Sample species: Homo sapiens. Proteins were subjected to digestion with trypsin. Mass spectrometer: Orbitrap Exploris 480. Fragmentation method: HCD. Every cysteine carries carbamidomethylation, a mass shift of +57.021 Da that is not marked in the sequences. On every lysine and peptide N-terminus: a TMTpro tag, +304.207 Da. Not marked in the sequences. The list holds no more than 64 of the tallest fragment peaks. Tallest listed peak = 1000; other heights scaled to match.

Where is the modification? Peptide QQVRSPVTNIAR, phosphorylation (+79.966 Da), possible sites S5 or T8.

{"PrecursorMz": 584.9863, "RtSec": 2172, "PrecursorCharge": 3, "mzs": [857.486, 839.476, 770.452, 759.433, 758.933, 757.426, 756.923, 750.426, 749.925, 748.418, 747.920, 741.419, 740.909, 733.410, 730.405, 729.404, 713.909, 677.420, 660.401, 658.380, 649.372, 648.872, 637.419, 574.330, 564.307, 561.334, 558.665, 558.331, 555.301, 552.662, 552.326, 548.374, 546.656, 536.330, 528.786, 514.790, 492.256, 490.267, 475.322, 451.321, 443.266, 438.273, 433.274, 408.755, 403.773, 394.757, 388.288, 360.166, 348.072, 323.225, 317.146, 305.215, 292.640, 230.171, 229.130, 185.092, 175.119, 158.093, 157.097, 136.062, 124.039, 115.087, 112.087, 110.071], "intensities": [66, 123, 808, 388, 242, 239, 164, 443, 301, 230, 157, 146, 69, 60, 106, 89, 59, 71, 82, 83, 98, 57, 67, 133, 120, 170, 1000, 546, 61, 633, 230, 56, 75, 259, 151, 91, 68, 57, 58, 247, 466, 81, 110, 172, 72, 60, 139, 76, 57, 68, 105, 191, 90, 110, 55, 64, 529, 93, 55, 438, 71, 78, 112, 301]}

b(5)++ at 492.256, y(5) at 574.330 and y(7) at 770.452 can be explained by S5 but not by T8. The modification lies on S5, hence QQVRS[+79.9663]PVTNIAR.

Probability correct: 99%
Identified fragments:
* 112.087 = imm. R-NH3
* 158.093 = y(1)-NH3
* 175.119 = y(1)
* 229.130 = y(2)-NH3
* 305.215 = whole tag
* 408.755 = b(4)++
* 433.274 = b(1)
* 443.266 = b(5)-H3PO4++
* 492.256 = b(5)++
* 552.326 = precursor-H3PO4+++
* 561.334 = b(2)
* 574.330 = y(5)
* 648.872 = b(9)-H3PO4++
* 660.401 = b(3)
* 770.452 = y(7)
* 839.476 = y(8)-H3PO4